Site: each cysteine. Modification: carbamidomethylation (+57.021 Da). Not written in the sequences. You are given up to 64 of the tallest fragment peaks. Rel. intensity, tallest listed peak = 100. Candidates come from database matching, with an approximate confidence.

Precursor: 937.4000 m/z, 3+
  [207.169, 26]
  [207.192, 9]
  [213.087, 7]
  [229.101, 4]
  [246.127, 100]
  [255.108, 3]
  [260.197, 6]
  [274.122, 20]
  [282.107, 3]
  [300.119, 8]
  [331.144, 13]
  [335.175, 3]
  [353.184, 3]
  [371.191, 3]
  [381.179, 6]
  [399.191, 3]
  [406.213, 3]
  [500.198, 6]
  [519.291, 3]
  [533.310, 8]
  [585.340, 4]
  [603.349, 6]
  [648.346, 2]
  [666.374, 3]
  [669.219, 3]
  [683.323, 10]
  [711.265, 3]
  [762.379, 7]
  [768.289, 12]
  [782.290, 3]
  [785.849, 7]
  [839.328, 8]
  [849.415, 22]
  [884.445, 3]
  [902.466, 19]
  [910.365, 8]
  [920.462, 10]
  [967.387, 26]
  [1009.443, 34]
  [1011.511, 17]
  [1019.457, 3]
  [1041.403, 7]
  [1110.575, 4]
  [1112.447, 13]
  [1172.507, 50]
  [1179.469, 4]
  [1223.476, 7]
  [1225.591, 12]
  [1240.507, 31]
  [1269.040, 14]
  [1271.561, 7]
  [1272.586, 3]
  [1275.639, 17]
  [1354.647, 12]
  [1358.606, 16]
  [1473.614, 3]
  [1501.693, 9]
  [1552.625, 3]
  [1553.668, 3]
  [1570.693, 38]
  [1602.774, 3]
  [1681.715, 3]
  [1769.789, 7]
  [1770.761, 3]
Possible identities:
  CIGPGCCHVAQPDSVYCSNDCILK (confidence 99%)
Modified residues: only the fixed ones
Precursor error: +1.1 ppm
Matched intensity: 61%
Backbone bonds with an ion: 14 of 23
From protein: Death-inducer obliterator 1 (DIDO1, Q9BTC0)
Protein's organism: Homo sapiens
Observed mass: 2809.178 Da
Order taken from the database: C1-I2, P4-V9, P12-D13, C21-I22, L23-K24
Interpreted peaks: 246.127 = a2+, 1172.507 = y9+, 1570.693 = y13+, 1009.443 = y8+, 1240.507 = b11+, 849.415 = y7+, 274.122 = b2+, 1358.606 = y11+, 1269.040 = y22++, 331.144 = b3+, 1112.447 = b10+, 300.119 = int(PDS), 533.310 = y4+, 1271.561 = y10+, 1769.789 = y15+, 785.849 = y13++, 213.087 = int(PD), 762.379 = y6+, 1223.476 = b11-NH3+, 1041.403 = b9+, 260.197 = y2+, 1553.668 = y13-NH3+, 282.107 = int(PDS-H2O), 1681.715 = y14-NH3+, 399.191 = int(PDSV), 648.346 = y5+

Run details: Taxonomy: Homo sapiens. Sample details: strain: OVISE; material: cultured cells; genotype: ARID1A mutant with tet-inducible wild-type ARID1A; treatment: vehicle (DMSO); time: 96 h; medium: RPMI 1640 with 10% fetal calf serum. Proteolysis was carried out with trypsin. Fragmentation by HCD.